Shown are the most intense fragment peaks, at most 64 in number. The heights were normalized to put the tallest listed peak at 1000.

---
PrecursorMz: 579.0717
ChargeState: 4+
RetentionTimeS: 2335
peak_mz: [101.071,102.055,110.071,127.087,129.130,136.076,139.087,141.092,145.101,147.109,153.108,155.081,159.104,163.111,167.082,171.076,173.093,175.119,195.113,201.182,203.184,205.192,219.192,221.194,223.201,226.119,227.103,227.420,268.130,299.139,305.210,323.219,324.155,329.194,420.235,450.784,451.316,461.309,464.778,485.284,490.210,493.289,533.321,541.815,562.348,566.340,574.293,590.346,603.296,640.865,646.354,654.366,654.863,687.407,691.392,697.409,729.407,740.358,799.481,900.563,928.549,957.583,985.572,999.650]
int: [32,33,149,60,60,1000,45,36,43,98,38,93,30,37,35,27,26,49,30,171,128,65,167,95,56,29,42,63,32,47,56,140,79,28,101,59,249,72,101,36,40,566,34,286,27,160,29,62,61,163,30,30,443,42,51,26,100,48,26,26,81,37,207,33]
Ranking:
- [iTRAQ8plex]-RPELQGPPELYYDK[iTRAQ8plex], secure
Molecular formula: C92[13C]14H165N25[15N]2O30 | Share of listed intensity explained: 60% | Backbone bonds with an ion: 10 of 13 | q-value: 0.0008 | Measured neutral mass: 2312.258 Da
Fragment ions: 451.316 y1; 566.340 y2; 729.407 y3; 461.309 b1; 687.407 b3; 928.549 b5; 464.778 b5++; 985.572 b6; 493.289 b6++; 541.815 b7++; 590.346 b8++; 654.863 b9++; 646.354 b9-NH3++; 127.087 int(GP-CO); 155.081 int(GP); 195.113 int(PP); 227.103 int(PE); 324.155 int(PPE); 101.071 immonium Q; 102.055 immonium E; 136.076 immonium Y; 305.210 cleaved tag

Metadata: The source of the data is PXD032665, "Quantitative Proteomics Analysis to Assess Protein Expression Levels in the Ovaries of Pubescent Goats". The sample was sourced from Capra hircus. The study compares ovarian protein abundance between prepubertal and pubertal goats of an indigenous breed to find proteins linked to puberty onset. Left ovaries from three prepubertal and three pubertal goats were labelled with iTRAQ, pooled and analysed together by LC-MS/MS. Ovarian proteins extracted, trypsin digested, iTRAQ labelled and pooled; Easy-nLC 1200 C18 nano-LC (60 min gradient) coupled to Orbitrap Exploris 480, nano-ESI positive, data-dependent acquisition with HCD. Sample details: strain: Anhui white goat; material: ovary; itraq mix: prepubertal and pubertal ovaries. For digestion, trypsin was used.